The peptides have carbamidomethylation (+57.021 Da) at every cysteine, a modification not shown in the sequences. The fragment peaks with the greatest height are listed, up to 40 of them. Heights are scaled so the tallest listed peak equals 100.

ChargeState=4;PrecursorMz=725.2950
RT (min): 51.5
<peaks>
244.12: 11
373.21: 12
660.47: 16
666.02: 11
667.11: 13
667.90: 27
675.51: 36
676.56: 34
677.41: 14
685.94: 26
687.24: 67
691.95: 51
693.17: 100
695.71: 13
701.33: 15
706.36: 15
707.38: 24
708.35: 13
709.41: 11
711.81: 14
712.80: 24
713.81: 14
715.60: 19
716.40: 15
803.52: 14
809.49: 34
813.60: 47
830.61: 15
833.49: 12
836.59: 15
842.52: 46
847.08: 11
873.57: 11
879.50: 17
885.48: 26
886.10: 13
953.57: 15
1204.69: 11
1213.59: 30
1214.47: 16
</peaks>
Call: ETQT(ph)PLATHQSEEDEEDEEM(ox)VEPK picked at isotope +1 (very low); ETQTPLATHQS(ph)EEDEEDEEM(ox)VEPK picked at isotope +1 (very low); ET(ph)QTPLATHQSEEDEEDEEM(ox)VEPK picked at isotope +1 (very low)
Annotation under the best match: y(2) at 244.12; y(3) at 373.21; y(17)^3 at 693.17; b(16)^2 at 953.57; b(20)^2 at 1213.59; b(20)-H2O^2 at 1204.69; y(13)-H2O^2 or b(7)-H2O at 803.52; y(21)^3 or y(14)-H2O^2 at 847.08

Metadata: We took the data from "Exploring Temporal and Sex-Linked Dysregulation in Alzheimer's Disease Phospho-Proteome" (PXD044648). Sample origin: Mus musculus. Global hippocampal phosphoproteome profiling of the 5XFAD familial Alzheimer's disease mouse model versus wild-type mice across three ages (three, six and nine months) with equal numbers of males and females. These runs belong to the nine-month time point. The sample: material: hippocampus; time: 9 months of age; extract: TiO2-enriched phosphopeptides. Enzyme: trypsin. Measured on LTQ Orbitrap Elite (CID). Fragments were measured at unit resolution, so match them within 0.5 m/z.